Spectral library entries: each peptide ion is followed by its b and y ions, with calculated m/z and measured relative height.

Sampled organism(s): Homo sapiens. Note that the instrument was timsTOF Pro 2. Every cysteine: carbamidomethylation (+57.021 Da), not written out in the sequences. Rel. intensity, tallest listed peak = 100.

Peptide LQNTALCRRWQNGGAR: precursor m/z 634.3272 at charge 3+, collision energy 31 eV
{356.1928, 16%} (b_3)
{474.2419, 15%} (y_5)
{557.3009, 47%} (b_9++)
{602.3005, 51%} (y_6)
{630.8100, 38%} (y_10++)
{650.3406, 25%} (b_10++)
{687.3520, 100%} (y_11++)
{771.3914, 46%} (b_12++)
{830.4159, 90%} (y_14++)
{894.4452, 13%} (y_15++)
{957.4935, 22%} (b_8)
{1373.6968, 20%} (y_11)

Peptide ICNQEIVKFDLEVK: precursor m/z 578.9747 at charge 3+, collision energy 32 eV
{246.1812, 63%} (y_2)
{388.1649, 84%} (b_3)
{488.3079, 100%} (y_4)
{624.3081, 92%} (b_10++)
{645.2661, 98%} (b_5)
{731.4010, 22%} (y_12++)
{811.4163, 86%} (y_13++)
{878.4982, 43%} (y_7)
{977.5666, 59%} (y_8)

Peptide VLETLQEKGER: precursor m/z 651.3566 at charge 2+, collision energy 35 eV
{213.1598, 100%} (b_2)
{361.1830, 32%} (y_3)
{489.2780, 33%} (y_4)
{556.3341, 35%} (b_5)
{618.3206, 60%} (y_5)
{746.3792, 85%} (y_6)
{859.4632, 14%} (y_7)
{960.5109, 93%} (y_8)
{1089.5535, 62%} (y_9)

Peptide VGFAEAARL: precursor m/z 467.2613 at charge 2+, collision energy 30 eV
{288.2030, 12%} (y_2)
{304.1656, 27%} (b_3)
{359.2401, 25%} (y_3)
{375.2027, 5%} (b_4)
{430.2773, 11%} (y_4)
{559.3198, 71%} (y_5)
{630.3569, 100%} (y_6)
{646.3195, 15%} (b_7)
{777.4254, 28%} (y_7)
{834.4468, 76%} (y_8)

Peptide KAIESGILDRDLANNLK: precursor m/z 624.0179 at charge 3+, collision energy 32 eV
{313.2234, 49%} (b_3)
{394.2191, 11%} (y_7++)
{406.7475, 47%} (b_8++)
{442.2660, 57%} (b_4)
{464.2609, 43%} (b_9++)
{472.2696, 65%} (y_8++)
{488.2827, 38%} (y_4)
{529.2980, 47%} (b_5)
{542.3115, 11%} (b_10++)
{599.8250, 23%} (b_11++)
{671.3779, 100%} (y_12++)
{691.8856, 45%} (b_13++)
{714.8939, 36%} (y_13++)
{748.9070, 20%} (b_14++)
{779.4152, 45%} (y_14++)
{787.4308, 27%} (y_7)
{805.9285, 22%} (b_15++)
{835.9572, 39%} (y_15++)
{862.4705, 9%} (b_16++)
{871.4758, 9%} (y_16++)
{1557.8231, 9%} (y_14)

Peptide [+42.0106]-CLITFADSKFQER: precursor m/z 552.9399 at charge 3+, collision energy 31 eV
{175.1190, 56%} (y_1)
{354.1954, 96%} (y_5++)
{397.7114, 27%} (y_6++)
{677.3327, 78%} (b_5)
{707.3835, 20%} (y_5)
{748.3698, 38%} (b_6)
{794.4155, 71%} (y_6)
{909.4424, 100%} (y_7)

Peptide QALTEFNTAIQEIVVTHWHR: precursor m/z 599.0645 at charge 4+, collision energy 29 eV
{312.1779, 35%} (y_2)
{313.1870, 100%} (b_3)
{368.6855, 45%} (y_5++)
{414.2347, 25%} (b_4)
{418.2197, 30%} (y_6++)
{498.2572, 37%} (y_3)
{524.2960, 60%} (y_8++)
{543.2773, 29%} (b_5)
{635.3161, 25%} (y_4)
{652.8466, 39%} (y_10++)
{709.3886, 13%} (y_11++)
{736.3638, 54%} (y_5)
{795.4310, 45%} (y_13++)
{804.3887, 32%} (b_7)
{835.4322, 58%} (y_6)
{905.4363, 30%} (b_8)
{934.5006, 35%} (y_7)
{1047.5847, 64%} (y_8)

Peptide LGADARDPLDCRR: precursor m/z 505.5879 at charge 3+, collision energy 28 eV
{246.1290, 11%} (y_3++)
{360.1845, 28%} (y_5++)
{408.7109, 100%} (y_6++)
{428.2140, 14%} (b_5)
{455.2431, 6%} (b_9++)
{491.2507, 19%} (y_3)
{544.2749, 21%} (y_8++)
{579.7935, 11%} (y_9++)
{584.3151, 8%} (b_6)
{672.8255, 15%} (y_11++)
{699.3420, 14%} (b_7)
{816.4145, 3%} (y_6)
{909.4789, 3%} (b_9)
{1024.5059, 12%} (b_10)